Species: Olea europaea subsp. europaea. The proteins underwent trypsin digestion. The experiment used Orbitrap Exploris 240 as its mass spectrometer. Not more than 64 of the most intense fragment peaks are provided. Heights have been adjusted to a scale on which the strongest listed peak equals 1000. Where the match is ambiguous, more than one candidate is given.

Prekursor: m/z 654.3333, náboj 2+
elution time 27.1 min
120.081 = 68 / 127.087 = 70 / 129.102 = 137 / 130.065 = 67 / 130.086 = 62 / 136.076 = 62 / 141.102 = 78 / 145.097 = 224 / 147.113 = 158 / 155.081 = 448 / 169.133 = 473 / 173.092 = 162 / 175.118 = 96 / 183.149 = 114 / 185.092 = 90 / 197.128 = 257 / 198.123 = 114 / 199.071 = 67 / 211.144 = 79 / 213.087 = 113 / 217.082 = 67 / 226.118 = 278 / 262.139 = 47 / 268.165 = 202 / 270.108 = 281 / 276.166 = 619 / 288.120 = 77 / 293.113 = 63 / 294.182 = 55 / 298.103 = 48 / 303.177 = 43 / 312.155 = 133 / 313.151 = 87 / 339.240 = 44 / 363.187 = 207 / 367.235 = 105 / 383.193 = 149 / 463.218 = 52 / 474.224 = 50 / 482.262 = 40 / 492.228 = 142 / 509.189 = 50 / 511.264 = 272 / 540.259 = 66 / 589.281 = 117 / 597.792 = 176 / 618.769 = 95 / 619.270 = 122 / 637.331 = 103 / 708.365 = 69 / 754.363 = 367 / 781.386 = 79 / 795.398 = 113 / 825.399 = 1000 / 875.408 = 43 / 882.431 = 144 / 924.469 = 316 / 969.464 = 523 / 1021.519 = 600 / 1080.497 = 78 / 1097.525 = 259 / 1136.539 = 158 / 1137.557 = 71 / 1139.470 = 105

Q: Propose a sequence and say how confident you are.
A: LPQSSSAFVDTR (0.99)

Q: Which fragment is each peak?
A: imm F = 120.081, y1 = 175.118, a2 = 183.149, b2 = 211.144, y2 = 276.166, internal PQS = 313.151, internal FVDT = 463.218, y10-H2O 2+ = 540.259, y11-NH3 2+ = 589.281, y11 2+ = 597.792, y5 = 637.331, y6 = 708.365, y7 = 795.398, y8 = 882.431, y9 = 969.464, y10-NH3 = 1080.497, y10 = 1097.525